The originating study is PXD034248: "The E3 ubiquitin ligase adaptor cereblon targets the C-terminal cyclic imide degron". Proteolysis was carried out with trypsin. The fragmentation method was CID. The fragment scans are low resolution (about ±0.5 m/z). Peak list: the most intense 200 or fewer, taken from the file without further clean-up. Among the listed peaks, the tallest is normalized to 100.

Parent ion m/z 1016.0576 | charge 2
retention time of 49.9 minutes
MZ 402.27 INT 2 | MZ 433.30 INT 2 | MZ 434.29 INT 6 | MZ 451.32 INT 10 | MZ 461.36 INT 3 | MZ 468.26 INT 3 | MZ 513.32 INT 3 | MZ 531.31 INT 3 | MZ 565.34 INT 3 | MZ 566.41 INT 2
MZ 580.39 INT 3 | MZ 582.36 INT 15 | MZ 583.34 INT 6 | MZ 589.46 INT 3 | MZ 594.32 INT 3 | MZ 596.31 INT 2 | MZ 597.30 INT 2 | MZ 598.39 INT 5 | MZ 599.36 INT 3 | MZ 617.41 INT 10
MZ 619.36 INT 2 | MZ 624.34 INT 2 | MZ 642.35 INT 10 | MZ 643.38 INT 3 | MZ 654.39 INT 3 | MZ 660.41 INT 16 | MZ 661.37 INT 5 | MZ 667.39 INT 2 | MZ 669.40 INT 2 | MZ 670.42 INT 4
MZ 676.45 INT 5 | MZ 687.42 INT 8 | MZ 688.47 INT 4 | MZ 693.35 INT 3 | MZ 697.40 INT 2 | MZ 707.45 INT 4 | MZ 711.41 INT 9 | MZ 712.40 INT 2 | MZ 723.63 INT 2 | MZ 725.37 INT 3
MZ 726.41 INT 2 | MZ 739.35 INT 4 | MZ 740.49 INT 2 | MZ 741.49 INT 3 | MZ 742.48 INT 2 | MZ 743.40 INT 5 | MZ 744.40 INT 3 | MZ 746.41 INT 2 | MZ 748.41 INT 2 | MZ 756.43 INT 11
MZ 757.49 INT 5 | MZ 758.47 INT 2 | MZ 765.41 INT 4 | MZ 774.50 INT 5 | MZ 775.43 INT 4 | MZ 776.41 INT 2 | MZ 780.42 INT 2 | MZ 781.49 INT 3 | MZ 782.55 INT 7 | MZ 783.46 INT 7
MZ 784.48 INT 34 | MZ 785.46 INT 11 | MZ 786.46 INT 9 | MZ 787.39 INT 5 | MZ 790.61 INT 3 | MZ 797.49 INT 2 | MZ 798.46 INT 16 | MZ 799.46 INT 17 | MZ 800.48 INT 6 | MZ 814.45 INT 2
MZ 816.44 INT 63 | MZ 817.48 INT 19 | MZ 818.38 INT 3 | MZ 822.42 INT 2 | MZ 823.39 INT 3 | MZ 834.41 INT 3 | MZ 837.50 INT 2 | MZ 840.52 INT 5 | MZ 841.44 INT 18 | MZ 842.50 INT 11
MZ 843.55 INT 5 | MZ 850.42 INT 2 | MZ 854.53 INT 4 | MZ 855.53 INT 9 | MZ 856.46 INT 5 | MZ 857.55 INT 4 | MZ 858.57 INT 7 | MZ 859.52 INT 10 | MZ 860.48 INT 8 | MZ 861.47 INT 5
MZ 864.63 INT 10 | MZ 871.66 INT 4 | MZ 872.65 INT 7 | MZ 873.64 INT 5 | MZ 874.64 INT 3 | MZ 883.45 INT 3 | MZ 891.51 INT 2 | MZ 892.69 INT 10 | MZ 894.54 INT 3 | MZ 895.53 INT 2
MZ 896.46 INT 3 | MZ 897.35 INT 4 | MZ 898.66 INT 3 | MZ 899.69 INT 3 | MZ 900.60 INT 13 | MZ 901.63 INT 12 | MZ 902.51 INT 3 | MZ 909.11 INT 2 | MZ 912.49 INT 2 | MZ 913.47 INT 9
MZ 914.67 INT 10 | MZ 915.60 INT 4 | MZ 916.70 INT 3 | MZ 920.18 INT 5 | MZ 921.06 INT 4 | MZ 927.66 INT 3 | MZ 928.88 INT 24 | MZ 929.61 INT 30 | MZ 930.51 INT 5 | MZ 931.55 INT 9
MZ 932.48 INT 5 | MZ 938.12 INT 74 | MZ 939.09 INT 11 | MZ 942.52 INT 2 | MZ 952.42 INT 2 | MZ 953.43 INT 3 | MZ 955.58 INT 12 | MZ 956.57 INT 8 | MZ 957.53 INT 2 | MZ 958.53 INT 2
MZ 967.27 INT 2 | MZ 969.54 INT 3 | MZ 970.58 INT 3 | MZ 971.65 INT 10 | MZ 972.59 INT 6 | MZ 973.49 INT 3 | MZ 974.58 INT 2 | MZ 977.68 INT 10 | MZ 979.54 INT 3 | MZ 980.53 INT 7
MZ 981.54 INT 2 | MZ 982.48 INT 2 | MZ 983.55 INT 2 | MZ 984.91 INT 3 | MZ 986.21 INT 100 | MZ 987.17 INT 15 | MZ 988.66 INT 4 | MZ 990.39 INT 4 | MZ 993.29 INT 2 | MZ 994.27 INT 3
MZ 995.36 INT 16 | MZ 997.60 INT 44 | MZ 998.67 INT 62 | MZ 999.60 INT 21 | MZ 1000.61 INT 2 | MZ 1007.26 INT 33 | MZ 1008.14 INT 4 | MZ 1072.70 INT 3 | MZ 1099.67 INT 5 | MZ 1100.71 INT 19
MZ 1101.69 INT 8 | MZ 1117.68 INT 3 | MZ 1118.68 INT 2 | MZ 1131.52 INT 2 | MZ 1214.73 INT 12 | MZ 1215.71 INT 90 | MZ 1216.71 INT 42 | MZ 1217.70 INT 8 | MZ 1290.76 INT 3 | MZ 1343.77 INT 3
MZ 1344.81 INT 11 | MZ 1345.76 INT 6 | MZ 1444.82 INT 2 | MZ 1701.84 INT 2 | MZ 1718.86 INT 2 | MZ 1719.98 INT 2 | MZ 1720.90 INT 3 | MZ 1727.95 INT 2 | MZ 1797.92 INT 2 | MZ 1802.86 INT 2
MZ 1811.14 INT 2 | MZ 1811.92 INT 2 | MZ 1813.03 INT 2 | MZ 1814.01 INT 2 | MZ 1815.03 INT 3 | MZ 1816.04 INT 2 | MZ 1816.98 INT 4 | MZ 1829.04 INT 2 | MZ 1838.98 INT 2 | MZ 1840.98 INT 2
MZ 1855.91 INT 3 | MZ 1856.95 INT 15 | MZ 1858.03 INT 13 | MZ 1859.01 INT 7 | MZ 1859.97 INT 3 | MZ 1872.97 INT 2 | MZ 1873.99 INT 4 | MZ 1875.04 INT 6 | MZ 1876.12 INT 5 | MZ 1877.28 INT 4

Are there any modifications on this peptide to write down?
Yes. The peptide carries the following: a TMTpro tag on the N-terminus and a TMTpro tag on K2.

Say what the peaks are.
687.42 is y5+; 816.44 is y6+ +E; 931.55 is y7+ +D; 468.26 is b1+ +[+304.2071]-Y; 900.60 is b2+ +K[+304.2071]; 971.65 is b3+ +A; 1100.71 is b4+ +E; 1215.71 is b5+ +D; 1344.81 is b6+ +E; 1727.95 is b9+ +VQR; 864.63 is b9++; 1856.95 is b10+ +E; 669.40 is y5-H2O+; 670.42 is y5-NH3+; 798.46 is y6-H2O+; 799.46 is y6-NH3+; 913.47 is y7-H2O+; 1838.98 is b10-H2O+; 872.65 is a2+; 1072.70 is a4+; 1007.26 is parent-H2O++; 688.47 is y5+ M+1; 800.48 is y6-NH3+ M+1; 817.48 is y6+ M+1; 932.48 is y7+ M+1; 972.59 is b3+ M+1; 1101.69 is b4+ M+1; 1216.71 is b5+ M+1; 1345.76 is b6+ M+1; 1858.03 is b10+ M+1

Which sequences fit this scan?
[+304.2071]-YK[+304.2071]AEDEVQRER
Assignment confidence: very strong, 99%

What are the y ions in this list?
y5, y6 and y7.

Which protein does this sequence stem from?
Heat shock 70 kDa protein 1A (HSPA1A, P0DMV8), residues 525 to 535.

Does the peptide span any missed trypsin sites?
2, on the C-terminal side of K2 and R9.